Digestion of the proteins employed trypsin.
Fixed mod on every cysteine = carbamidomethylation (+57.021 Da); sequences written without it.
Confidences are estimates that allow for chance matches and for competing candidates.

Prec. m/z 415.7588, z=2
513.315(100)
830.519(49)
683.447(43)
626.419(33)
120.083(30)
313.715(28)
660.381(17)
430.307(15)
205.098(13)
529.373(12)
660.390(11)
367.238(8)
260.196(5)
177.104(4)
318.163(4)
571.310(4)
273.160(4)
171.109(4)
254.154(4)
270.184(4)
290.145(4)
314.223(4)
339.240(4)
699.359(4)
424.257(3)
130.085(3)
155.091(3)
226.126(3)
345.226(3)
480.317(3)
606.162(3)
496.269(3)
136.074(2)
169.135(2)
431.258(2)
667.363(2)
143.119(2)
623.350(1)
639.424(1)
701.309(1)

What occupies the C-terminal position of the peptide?
Residue: lysine (K).

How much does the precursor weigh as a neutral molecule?
829.503 Da, where the mass equals 2 times (m/z − 1.00728).

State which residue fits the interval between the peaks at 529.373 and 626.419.
gap=97.046; residue=proline (P); residue mass=97.053

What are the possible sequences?
FGPVGILK (almost certain, 99%)

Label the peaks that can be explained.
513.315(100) ?
830.519(49) prec+
683.447(43) y7+
626.419(33) y6+
120.083(30) immonium F
313.715(28) y6++
660.381(17) ?
430.307(15) y4+
205.098(13) b2+
529.373(12) y5+
660.390(11) ?
367.238(8) ?
260.196(5) y2+
177.104(4) a2+
318.163(4) ?
571.310(4) ?
273.160(4) ?
171.109(4) ?
254.154(4) ?
270.184(4) internal VGI
290.145(4) ?
314.223(4) ?
339.240(4) ?
699.359(4) ?
424.257(3) ?
130.085(3) y1-NH3+
155.091(3) ?
226.126(3) ?
345.226(3) ?
480.317(3) internal PVGIL
606.162(3) ?
496.269(3) ?
136.074(2) ?
169.135(2) ?
431.258(2) ?
667.363(2) ?
143.119(2) ?
623.350(1) ?
639.424(1) ?
701.309(1) ?

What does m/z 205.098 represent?
Ion: b2+. m/z: 205.098. Corresponds to the first 2 residues (FG), charge 1+.

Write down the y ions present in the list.
y2, y4, y5, y6 and y7.

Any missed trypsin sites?
No missed cleavages.

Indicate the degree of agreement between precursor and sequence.
The calculated m/z is 415.7604, so the error is -3.8 ppm.